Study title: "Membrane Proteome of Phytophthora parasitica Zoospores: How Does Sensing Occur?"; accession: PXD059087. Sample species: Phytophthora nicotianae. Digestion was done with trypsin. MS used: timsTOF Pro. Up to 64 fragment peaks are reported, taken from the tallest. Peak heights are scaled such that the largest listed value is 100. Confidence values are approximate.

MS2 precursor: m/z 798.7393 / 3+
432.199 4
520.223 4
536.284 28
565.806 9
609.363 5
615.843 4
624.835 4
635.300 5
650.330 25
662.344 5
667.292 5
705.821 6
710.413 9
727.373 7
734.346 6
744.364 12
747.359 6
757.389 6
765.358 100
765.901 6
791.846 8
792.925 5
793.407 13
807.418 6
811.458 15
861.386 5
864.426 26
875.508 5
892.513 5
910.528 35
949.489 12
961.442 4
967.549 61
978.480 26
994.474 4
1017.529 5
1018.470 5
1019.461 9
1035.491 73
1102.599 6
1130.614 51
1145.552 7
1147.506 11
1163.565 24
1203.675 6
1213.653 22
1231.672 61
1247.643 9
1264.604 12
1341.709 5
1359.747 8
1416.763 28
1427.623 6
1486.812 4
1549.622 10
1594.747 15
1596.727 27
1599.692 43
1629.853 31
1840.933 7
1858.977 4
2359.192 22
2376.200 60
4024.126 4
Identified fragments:
y4 536.284
y5 +N 650.330
y6 +D 765.358
y7 +V 864.426
y8 +N 978.480
y9 +G 1035.491
y10 +Q 1163.565
y11 +T 1264.604
b6 609.363
b7 +T 710.413
b8 +T 811.458
b9 +V 910.528
b10 +G 967.549
b11 +Y 1130.614
b12 +T 1231.672
b14 +QG 1416.763
b16 +NV 1629.853
y6-H2O 747.359
y8-NH3 961.442
y9-NH3 1018.470
y10-H2O 1145.552
y12-NH3^2 705.821
b9-H2O 892.513
b12-H2O 1213.653
b13-H2O 1341.709
b18-H2O 1840.933
a12 1203.675
Proposed sequence: LPGVLETTVGYTQGNVDNPTYR
Certainty: near certain
Other possibilities: nothing close
Modified residues: none
Theoretical neutral mass: 2393.1863 Da
Error: +4.1 ppm
Share of listed intensity explained: 64%
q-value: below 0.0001
Measured neutral mass: 2393.196 Da